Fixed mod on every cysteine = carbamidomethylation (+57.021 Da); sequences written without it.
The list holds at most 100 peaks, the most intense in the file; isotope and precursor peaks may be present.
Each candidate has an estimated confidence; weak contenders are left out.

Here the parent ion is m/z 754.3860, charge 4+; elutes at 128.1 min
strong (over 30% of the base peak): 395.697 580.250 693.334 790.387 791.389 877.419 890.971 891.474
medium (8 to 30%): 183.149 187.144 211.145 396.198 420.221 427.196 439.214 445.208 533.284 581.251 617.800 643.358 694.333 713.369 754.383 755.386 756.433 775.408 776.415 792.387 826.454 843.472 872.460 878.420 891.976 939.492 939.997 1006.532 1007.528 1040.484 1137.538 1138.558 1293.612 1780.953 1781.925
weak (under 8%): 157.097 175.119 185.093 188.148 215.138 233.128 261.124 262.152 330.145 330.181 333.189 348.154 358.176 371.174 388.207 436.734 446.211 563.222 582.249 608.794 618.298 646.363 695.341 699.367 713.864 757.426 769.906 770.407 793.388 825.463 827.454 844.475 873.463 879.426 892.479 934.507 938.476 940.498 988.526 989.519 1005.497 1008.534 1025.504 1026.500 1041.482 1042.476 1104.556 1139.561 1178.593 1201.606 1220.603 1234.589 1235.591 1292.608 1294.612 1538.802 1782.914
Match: KNWTLLSYPGAGHLIEPPYSPLCSASR (0.99)
Backbone bonds with an ion: 18 of 26; Protein match: Bile acid-CoA:amino acid N-acyltransferase (Baat, Q63276); Protein positions: 350-376; Protein's organism: Rattus norvegicus; Order taken from the database: K1-L5, P9-H13
Identified fragments: 175.119 -> y1 +R, 262.152 -> y2 +S, 333.189 -> y3 +A, 420.221 -> y4 +S, 580.250 -> y5 +C, 693.334 -> y6 +L, 790.387 -> y7 +P, 395.697 -> y7(2+), 877.419 -> y8 +S, 439.214 -> y8(2+), 1040.484 -> y9 +Y, 1137.538 -> y10 +P, 1234.589 -> y11 +P, 617.800 -> y11(2+), 643.358 -> b5, 756.433 -> b6 +L, 843.472 -> b7 +S, 1006.532 -> b8 +Y, 713.369 -> b13(2+), 1538.802 -> b14 +L, 769.906 -> b14(2+), 826.454 -> b15(2+) +I, 1780.953 -> b16 +E, 890.971 -> b16(2+), 939.492 -> b17(2+) +P, 563.222 -> y5-NH3, 608.794 -> y11-H2O(2+), 825.463 -> b7-H2O, 988.526 -> b8-H2O, 1104.556 -> b20-NH3(2+), 754.383 -> p(4+), 157.097 -> SP-CO internal, 183.149 -> PL-CO internal, 185.093 -> SP internal, 187.144 -> TL-CO internal, 211.145 -> PL internal, 215.138 -> TL internal, 233.128 -> YP-CO internal, 261.124 -> YP internal, 330.145 -> SYP-H2O internal, 348.154 -> SYP internal, 358.176 -> PPY internal, 371.174 -> PLC internal, 445.208 -> PPYS internal, 533.284 -> PGAGHL internal, 188.148 -> TL-CO internal isotope, 396.198 -> y7(2+) isotope, 446.211 -> PPYS internal isotope, 581.251 -> y5 isotope, 618.298 -> y11(2+) isotope, 694.333 -> y6 isotope, 695.341 -> y6 2nd isotope, 713.864 -> b13(2+) isotope, 770.407 -> b14(2+) isotope, 791.389 -> y7 isotope, 792.387 -> y7 2nd isotope, 793.388 -> y7 3rd isotope, 844.475 -> b7 isotope, 878.420 -> y8 isotope, 879.426 -> y8 2nd isotope, 891.474 -> b16(2+) isotope, 891.976 -> b16(2+) 2nd isotope, 892.479 -> b16(2+) 3rd isotope, 939.997 -> b17(2+) isotope, 940.498 -> b17(2+) 2nd isotope, 1007.528 -> b8 isotope, 1008.534 -> b8 2nd isotope, 1041.482 -> y9 isotope, 1235.591 -> y11 isotope

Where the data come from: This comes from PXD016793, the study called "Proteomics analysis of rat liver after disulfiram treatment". Derived from Rattus norvegicus. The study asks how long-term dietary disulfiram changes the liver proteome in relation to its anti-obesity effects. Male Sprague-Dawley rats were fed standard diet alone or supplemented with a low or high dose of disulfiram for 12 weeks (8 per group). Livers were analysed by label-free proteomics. Experimental condition: strain: Sprague-Dawley; material: liver; treatment: disulfiram; dose: 100 mg/kg body weight; medium: standard diet; time: 12 weeks. Enzymatic digestion was performed using trypsin. These are HCD spectra acquired on Q Exactive.